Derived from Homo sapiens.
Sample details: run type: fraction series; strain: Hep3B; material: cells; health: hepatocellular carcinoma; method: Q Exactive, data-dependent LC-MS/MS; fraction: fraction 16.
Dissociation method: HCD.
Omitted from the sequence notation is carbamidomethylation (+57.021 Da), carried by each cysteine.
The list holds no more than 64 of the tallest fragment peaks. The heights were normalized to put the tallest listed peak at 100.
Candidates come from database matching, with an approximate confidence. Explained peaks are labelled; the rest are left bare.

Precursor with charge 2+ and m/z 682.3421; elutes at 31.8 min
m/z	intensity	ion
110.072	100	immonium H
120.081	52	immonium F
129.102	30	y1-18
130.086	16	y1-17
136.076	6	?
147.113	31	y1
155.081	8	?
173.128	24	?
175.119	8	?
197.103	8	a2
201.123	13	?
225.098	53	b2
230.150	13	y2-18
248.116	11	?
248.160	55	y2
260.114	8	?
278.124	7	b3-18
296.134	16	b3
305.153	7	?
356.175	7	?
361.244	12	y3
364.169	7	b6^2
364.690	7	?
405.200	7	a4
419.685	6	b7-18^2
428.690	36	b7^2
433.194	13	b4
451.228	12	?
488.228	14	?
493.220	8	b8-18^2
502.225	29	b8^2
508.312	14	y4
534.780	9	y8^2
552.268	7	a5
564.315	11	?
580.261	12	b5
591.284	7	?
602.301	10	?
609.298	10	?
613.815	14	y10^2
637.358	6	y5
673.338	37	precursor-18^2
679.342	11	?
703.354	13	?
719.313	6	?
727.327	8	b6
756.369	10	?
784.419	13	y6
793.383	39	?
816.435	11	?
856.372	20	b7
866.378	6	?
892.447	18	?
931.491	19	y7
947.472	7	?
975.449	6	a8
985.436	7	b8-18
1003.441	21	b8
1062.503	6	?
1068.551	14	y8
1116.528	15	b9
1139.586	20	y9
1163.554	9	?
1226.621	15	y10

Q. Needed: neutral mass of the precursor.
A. Take the m/z, subtract 1.00728, multiply what remains by 2, and you get 1362.670 Da.

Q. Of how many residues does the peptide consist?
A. A total of 11 residues.

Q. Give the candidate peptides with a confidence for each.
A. HSAHFFEFLTK
Confidence: 0.99

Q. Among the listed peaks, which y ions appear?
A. y1, y2, y3, y4, y5, y6, y7, y8, y9 and y10.